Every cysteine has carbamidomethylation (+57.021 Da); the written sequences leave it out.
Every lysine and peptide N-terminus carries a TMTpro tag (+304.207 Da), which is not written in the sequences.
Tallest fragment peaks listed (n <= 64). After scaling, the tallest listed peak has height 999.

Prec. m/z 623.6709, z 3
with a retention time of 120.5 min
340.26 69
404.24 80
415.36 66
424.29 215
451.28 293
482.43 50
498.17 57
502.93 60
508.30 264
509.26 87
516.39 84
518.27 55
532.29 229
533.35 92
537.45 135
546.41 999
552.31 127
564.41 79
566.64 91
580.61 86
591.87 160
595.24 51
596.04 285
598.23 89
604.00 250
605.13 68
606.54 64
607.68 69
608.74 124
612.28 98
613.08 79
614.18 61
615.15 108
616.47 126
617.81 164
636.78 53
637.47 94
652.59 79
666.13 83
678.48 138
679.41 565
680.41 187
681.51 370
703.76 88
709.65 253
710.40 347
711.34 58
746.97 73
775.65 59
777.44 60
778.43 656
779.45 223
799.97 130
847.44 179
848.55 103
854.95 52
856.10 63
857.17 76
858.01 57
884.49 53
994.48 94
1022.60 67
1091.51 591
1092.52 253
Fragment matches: 508.30: y4, 710.40: y6, 847.44: y7, 424.29: y7 2+, 994.48: y8, 1091.51: y9, 546.41: y9 2+, 596.04: y10 2+, 404.24: b1, 532.29: b2, 679.41: b3, 778.43: b4, 1022.60: b6, 580.61: b7 2+, 681.51: b9 2+, 537.45: y9-H2O 2+, 502.93: b6-H2O 2+, 617.81: precursor-H2O 3+, 509.26: y4 13C, 533.35: b2 13C, 680.41: b3 13C, 711.34: y6 13C, 779.45: b4 13C, 848.55: y7 13C, 1092.52: y9 13C
Rank 1: VQFVPFHSDLGYR, 99%
PTMs: only the fixed ones | Elemental formula: C82[13C]7H130N20[15N]2O22 | Calculated monoisotopic mass: 1867.9906 Da | Error: +0.2 ppm | Matched intensity: 63% | Cleavages seen: 8 of 12 | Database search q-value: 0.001 | From protein: Lysophosphatidylserine lipase ABHD12 (ABHD12, Q8N2K0) | Organism: Homo sapiens | Measured neutral mass: 1867.991 Da | Residues the ladder does not order: S8-D9, L10-R13

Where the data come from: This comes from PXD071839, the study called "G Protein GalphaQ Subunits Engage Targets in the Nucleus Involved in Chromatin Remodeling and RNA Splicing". The material is from Homo sapiens. Proteins were cut into peptides with trypsin. Which instrument and fragmentation? Orbitrap Fusion and CID. Expect fragment mass errors of up to 0.5 m/z.